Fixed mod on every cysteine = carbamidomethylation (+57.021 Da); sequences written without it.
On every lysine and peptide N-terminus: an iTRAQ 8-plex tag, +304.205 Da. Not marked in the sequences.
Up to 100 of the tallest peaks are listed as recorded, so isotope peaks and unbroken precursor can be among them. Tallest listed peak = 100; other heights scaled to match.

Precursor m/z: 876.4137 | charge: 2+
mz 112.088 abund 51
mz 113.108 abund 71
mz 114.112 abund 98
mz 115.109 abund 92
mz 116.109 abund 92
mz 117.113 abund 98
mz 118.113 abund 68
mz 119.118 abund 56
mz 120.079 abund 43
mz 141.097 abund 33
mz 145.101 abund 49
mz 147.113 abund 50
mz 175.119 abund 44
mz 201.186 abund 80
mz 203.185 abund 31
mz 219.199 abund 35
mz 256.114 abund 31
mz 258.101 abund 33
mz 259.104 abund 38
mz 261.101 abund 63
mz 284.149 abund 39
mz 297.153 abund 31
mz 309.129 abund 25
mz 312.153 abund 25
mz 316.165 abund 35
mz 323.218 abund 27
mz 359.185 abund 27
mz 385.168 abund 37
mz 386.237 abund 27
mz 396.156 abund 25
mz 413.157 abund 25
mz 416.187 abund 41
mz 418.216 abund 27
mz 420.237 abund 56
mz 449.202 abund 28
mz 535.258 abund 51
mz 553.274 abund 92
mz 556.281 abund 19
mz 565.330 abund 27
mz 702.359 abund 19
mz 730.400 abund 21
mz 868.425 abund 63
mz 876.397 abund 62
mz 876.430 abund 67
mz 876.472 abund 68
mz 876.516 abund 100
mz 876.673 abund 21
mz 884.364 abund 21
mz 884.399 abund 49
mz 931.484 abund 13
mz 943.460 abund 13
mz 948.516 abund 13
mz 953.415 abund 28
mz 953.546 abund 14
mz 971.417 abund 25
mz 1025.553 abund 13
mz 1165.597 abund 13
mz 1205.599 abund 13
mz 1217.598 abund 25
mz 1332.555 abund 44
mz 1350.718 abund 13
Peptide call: DDSFDSLDSFGSR
Confidence: high
Other contenders: nothing close
Modified residues: only the fixed ones
Theoretical neutral mass: 1750.7953 Da
Explained intensity: 45%
Backbone bonds with an ion: 6 of 12
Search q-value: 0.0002
Precursor neutral mass: 1750.813 Da
Order taken from the database: S3-D5, L7-D8, S9-S12
Peak annotations: {"175.119": "y1", "553.274": "y5", "868.425": "y8", "1332.555": "y12", "420.237": "b1", "535.258": "b2", "884.399": "b5", "971.417": "b6", "953.415": "b6-H2O", "876.397": "precursor²⁺", "112.088": "imm(R-NH3)", "113.108": "reporter", "114.112": "reporter", "115.109": "reporter", "116.109": "reporter", "117.113": "reporter", "118.113": "reporter", "119.118": "reporter"}

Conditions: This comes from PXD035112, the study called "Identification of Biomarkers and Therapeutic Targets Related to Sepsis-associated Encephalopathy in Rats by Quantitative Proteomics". Sample origin: Rattus norvegicus. Experimental condition: strain: Sprague-Dawley; material: whole brain tissue; time: 24 h after surgery; mixed groups: cecal ligation and puncture sepsis and sham surgery. Digestion: trypsin. The instrument was TripleTOF 5600.